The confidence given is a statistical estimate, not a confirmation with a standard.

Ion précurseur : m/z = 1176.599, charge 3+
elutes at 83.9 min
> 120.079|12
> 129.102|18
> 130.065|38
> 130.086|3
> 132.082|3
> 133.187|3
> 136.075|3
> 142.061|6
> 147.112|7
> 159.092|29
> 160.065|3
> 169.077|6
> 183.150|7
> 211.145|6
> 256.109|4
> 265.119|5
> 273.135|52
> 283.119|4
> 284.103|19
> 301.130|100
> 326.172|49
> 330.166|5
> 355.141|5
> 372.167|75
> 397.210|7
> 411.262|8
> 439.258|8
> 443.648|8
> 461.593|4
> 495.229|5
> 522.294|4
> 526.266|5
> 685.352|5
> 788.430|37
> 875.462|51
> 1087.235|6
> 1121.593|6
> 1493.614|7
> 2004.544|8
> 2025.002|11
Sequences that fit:
1. NWAAPLDITYMVKPADELSGSFFVSPTC[+57.0215]GLLK - 0.60
Labelled peaks:
301.13: b2
372.17: b3
273.14: a2
875.46: y8
326.17: int. PLD
788.43: y7
159.09: immonium W
284.10: b2-NH3
129.10: y1-H2O
120.08: immonium F
2025.00: y19
397.21: int. APLD
183.15: int. PL-CO
147.11: y1
211.15: int. PL
1121.59: y10
265.12: int. TY
355.14: b3-NH3
330.17: int. DIT
495.23: int. TYMV
283.12: b2-H2O
130.09: y1-NH3
136.08: immonium Y

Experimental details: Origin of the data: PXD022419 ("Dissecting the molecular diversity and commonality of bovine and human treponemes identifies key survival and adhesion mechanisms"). Recorded for this sample: material: cell pellet. Digestion protease: trypsin. Measurements were performed with Q Exactive as the instrument.